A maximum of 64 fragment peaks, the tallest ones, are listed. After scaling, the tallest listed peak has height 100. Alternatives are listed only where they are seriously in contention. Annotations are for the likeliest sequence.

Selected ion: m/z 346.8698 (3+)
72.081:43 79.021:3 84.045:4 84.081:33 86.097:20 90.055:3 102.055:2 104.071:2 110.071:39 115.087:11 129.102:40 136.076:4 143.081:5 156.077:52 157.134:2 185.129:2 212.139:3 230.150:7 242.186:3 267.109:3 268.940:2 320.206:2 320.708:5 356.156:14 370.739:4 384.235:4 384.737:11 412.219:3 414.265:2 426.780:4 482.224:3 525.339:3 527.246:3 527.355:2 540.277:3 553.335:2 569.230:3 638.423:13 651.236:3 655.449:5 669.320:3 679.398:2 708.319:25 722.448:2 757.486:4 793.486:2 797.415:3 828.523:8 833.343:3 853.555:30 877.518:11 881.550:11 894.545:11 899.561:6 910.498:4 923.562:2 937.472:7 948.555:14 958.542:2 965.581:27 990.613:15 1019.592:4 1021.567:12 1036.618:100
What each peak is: y(1)+ 156.077, imm. H 110.071, imm. K-NH3 84.081, imm. L/I 86.097, y(3)+ 356.156, imm. E-H2O 84.045, y(8)+ 910.498, y(7)+ 797.415, y(2)-H2O+ 267.109, y(5)+ 540.277, b(2)+ 242.186, y(6)+ 669.320, imm. E 102.055, b(5)-NH3+ 553.335
Best candidate: KLKEAIAEH - very strong
Mass error: +0.6 ppm
Bonds covered: 6 of 8
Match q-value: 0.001
Source protein: Prolyl endopeptidase-like (PREPL, Q4J6C6)
Residues: 659-667
Organism: Homo sapiens
Precursor neutral mass: 1037.588 Da
Residues whose order the peaks leave open: A5-I6, A7-E8

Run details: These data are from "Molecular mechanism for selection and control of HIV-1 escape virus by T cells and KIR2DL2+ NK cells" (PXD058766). Organisms in this study: Homo sapiens and Human immunodeficiency virus 1. Sample details: strain: CD4.221-C*12:02; material: B lymphoblastoid cells; treatment: HIV-1 NL4-3 PolV472A infection; genotype: virus Pol V472A mutant; time: 3 days post infection; extract: HLA class I peptides (W6/32 immunoprecipitation); fraction: odd fraction pool. Proteolytic digestion was not part of the sample preparation. Acquisition instrument: Q Exactive HF.